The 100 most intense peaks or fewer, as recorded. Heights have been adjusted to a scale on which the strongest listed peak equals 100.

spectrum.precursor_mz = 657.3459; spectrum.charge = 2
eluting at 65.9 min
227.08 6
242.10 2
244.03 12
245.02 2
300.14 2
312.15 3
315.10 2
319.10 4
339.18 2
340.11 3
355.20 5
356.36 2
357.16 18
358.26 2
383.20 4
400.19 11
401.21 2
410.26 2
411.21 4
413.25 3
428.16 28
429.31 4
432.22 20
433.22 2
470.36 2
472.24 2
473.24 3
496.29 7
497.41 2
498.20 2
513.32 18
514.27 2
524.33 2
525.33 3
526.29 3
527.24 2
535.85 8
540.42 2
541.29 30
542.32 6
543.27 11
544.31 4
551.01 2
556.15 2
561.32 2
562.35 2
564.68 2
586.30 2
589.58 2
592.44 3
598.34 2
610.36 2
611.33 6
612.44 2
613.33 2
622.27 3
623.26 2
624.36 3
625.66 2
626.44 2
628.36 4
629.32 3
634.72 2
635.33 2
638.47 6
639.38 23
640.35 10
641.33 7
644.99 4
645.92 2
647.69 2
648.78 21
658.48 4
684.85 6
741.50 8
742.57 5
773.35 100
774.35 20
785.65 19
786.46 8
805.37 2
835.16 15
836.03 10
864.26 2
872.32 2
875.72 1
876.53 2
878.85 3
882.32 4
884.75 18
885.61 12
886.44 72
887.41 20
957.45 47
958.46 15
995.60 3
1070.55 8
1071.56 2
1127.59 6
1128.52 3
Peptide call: WGLAIDPELGSR
P(correct): 0.99
Modifications: none | Elemental formula: C59H92N16O18 | Mass error: -0.2 ppm | Bonds covered: 8 of 11 | Measured neutral mass: 1312.677 Da
Annotated peaks: 244.03 [b2], 319.10 [y3], 357.16 [b3], 358.26 [b3 iso1], 400.19 [a4], 428.16 [b4], 429.31 [b4 iso1], 432.22 [y4], 433.22 [y4 iso1], 513.32 [a5], 541.29 [b5], 542.32 [b5 iso1], 543.27 [y5-H2O], 561.32 [y5], 628.36 [a6], 773.35 [y7], 774.35 [y7 iso1], 882.32 [b8], 886.44 [y8], 887.41 [y8 iso1], 957.45 [y9], 958.46 [y9 iso1], 995.60 [b9], 1070.55 [y10], 1071.56 [y10 iso1], 1127.59 [y11], 1128.52 [y11 iso1]

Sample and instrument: The sample was digested using trypsin. MS/MS on LTQ Orbitrap Velos, fragmentation by CID. Low-resolution MS/MS; allow 0.5 m/z on fragment masses.